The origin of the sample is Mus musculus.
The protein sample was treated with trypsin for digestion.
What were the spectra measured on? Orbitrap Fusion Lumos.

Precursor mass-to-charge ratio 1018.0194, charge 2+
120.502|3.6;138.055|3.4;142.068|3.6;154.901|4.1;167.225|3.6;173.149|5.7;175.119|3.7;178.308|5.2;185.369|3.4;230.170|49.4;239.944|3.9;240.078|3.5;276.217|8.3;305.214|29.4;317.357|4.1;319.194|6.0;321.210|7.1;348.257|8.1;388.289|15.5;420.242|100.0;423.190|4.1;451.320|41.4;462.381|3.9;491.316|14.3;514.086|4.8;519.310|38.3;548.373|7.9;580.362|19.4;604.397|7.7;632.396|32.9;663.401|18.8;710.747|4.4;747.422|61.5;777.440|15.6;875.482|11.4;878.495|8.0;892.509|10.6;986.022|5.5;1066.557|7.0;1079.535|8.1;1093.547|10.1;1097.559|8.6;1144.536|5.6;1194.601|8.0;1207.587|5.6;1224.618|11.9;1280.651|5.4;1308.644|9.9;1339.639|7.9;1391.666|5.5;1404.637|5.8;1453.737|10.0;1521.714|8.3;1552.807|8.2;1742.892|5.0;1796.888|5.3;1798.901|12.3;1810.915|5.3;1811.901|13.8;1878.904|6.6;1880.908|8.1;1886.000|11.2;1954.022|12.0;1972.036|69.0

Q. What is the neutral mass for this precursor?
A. M = (m/z − 1.00728) × 2 = 2034.024 Da.

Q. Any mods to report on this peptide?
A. Yes, it is modified: a TMTpro tag on the N-terminus, dioxidation on W6, oxidation on M9 and a TMTpro tag on K11.

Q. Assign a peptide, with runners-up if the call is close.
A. (+304.21)-DVLDQW(+31.99)TNM(+15.99)EK(+304.21), 90%

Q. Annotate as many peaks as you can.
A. y1 = 451.32, y2 = 580.36, b1 = 420.24, b2 = 519.31, b3 = 632.40, b4 = 747.42, b5 = 875.48, b6 = 1093.55, b7 = 1194.60, b8 = 1308.64, y3-CH4SO = 663.40, y4-CH4SO = 777.44, y5-CH4SO = 878.50, y7-CH4SO = 1224.62, y8-CH4SO = 1339.64, a2 = 491.32, a3 = 604.40, a8 = 1280.65, p-CH4SO^2 = 986.02, intact tag = 305.21